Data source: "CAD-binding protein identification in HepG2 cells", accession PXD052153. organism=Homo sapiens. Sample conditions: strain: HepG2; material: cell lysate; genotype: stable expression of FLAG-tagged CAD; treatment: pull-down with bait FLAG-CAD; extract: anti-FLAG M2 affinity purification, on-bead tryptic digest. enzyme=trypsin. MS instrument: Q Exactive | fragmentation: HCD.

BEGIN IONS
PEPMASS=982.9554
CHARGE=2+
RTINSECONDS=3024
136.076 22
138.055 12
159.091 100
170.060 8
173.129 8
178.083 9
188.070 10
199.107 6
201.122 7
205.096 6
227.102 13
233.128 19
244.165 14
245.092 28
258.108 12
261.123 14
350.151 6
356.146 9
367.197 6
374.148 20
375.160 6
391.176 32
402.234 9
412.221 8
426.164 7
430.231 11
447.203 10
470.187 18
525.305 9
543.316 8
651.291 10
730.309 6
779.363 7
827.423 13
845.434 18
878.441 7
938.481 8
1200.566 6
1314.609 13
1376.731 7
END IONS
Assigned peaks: Imm-W = 159.091; y2 = 391.176; Imm-Y = 136.076; PY-CO internal = 233.128; PEEN internal = 470.187; b9 = 845.434; PY internal = 261.123; b9-H2O = 827.423; b13 = 1314.609; PE internal = 227.102; b5 = 430.231; PYW internal = 447.203; y4 = 651.291; b6-H2O = 525.305; PEE internal = 356.146; a5 = 402.234; b5-H2O = 412.221; b6 = 543.316; LS-CO internal = 173.129; LS internal = 201.122; y1 = 205.096; PE-CO internal = 199.107; b12 = 1200.566; YW internal = 350.151
Suggested sequence: TGTGILSSQPEENPYWW
Conf.: 0.90
Not ruled out: n/a
Modified residues: none | Formula: C90H125N21O29 | Calculated monoisotopic mass: 1963.8952 Da | Intensity explained: 69% | Bonds covered: 7 of 16 | Protein match: Palmitoleoyl-protein carboxylesterase NOTUM (NOTUM, Q6P988) | Location: 157-173 | Precursor neutral mass: 1963.896 Da